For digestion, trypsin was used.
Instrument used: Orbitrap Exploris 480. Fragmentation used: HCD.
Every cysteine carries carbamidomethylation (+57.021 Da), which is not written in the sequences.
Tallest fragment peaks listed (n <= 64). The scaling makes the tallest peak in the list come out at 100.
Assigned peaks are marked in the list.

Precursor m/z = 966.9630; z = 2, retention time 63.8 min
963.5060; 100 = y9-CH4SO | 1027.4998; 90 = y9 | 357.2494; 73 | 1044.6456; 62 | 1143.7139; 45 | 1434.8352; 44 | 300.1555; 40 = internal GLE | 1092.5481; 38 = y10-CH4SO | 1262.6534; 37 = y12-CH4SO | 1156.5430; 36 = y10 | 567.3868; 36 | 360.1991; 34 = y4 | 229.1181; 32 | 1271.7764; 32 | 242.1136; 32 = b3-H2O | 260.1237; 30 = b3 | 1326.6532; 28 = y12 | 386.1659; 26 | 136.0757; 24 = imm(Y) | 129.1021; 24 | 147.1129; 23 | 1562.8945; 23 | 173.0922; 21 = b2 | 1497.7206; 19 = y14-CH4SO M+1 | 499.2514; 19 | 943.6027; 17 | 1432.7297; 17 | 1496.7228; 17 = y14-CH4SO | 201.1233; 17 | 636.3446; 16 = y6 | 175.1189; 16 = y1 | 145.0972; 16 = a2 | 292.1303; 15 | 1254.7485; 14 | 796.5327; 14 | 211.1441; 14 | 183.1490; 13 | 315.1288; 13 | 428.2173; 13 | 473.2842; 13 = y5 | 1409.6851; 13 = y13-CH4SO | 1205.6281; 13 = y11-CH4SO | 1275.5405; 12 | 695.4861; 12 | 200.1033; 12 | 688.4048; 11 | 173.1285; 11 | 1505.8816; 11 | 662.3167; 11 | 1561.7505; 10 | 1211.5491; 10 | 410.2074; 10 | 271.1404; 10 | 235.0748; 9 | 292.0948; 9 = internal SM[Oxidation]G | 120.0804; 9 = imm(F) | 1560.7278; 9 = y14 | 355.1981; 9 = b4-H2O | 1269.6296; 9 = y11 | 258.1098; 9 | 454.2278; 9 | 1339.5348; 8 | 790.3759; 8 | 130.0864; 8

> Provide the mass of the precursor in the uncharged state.
1931.911 Da, where the mass equals 2 times (m/z − 1.00728).

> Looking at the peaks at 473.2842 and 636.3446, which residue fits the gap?
They sit 163.0604 apart, and that matches tyrosine (Y) (residue mass 163.0633).

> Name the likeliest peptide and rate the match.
{"TASISM[Oxidation]GLEPFM[Oxidation]YIGGAR": "very strong, 99%"}

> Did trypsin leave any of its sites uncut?
Count: 0.

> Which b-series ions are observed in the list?
b2 and b3.

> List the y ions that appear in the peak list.
y1, y4, y5, y6, y9, y10, y11, y12 and y14.

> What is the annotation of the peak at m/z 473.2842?
The peak at m/z 473.2842 is assigned to y5, which represents the last 5 residues (IGGAR), charge 1+.